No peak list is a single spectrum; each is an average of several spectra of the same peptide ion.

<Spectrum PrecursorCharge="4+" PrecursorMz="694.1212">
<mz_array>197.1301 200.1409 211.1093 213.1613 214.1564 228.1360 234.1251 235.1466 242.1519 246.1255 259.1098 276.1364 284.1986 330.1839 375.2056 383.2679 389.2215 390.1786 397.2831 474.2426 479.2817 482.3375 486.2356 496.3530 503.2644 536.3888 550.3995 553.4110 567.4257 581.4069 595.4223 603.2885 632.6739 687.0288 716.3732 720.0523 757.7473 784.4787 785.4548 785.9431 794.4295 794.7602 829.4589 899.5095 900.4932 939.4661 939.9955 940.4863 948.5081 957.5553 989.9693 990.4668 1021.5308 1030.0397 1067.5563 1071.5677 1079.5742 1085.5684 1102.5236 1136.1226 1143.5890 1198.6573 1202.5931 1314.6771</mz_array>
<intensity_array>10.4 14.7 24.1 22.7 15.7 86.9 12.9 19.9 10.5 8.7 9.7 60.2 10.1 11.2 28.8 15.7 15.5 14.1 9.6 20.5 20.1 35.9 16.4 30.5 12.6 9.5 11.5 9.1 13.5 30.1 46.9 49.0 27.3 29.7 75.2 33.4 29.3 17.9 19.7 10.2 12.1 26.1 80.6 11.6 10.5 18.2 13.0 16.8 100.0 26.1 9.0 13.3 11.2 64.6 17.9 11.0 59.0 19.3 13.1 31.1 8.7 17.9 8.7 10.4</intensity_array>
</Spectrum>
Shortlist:
#1 LNFQIVYPNDRDDLLKLIENNAR | 99%
Chemical formula: C123H197N35O38
Calculated monoisotopic mass: 2772.4559 Da
Protein: Inducible lysine decarboxylase (cadA, P0A9H3)
Residues whose order the peaks leave open: L1-N2, P8-L15, N20-R23
Peak labels: 474.2426 is y4+, 603.2885 is y5+, 716.3732 is y6+, 829.4589 is y7+, 957.5553 is y8+, 479.2817 is y8++, 948.5081 is y16++, 632.6739 is y16+++, 1030.0397 is y17++, 687.0288 is y17+++, 1079.5742 is y18++, 720.0523 is y18+++, 1136.1226 is y19++, 757.7473 is y19+++, 228.1360 is b2+, 375.2056 is b3+, 503.2644 is b4+, 939.9955 is y16-NH3++, 1021.5308 is y17-NH3++, 211.1093 is b2-NH3+, 486.2356 is b4-NH3+, 1071.5677 is b9-H2O+, 200.1409 is a2+, 213.1613 is IV internal, 214.1564 is QI-CO internal, 242.1519 is QI internal, 276.1364 is FQ internal, 389.2215 is FQI internal, 390.1786 is NFQ internal, 940.4863 is y16-NH3++ isotope

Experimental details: The sample material stems from Escherichia coli. Fragmentation was carried out by HCD.